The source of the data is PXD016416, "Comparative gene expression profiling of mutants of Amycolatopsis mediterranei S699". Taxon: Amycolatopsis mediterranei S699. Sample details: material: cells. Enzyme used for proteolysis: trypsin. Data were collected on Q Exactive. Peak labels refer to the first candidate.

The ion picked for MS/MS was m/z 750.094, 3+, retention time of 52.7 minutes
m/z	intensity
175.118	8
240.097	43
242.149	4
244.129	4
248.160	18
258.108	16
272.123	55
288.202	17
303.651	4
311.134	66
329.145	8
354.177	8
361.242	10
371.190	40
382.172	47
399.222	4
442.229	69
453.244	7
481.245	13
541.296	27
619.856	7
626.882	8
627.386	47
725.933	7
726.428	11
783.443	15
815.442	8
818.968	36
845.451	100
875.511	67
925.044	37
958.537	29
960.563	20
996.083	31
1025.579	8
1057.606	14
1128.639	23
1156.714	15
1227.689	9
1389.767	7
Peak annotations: [(248.160, "y2"), (361.242, "y3"), (815.442, "y7"), (1025.579, "y9"), (619.856, "y11^2"), (725.933, "y13^2"), (783.443, "y14^2"), (818.968, "y15^2"), (875.511, "y16^2"), (925.044, "y17^2"), (960.563, "y18^2"), (996.083, "y19^2"), (258.108, "b2"), (329.145, "b3"), (399.222, "y7-H2O^2"), (240.097, "b2-H2O"), (311.134, "b3-H2O"), (382.172, "b4-H2O"), (481.245, "b5-H2O"), (242.149, "int(AAV)")]
Sequence: EQAAVLADVLGRPLPVEELTK, 90%
Chemical formula: C100H170N26O32
Monoisotopic mass: 2247.2474 Da
Matched intensity: 48%
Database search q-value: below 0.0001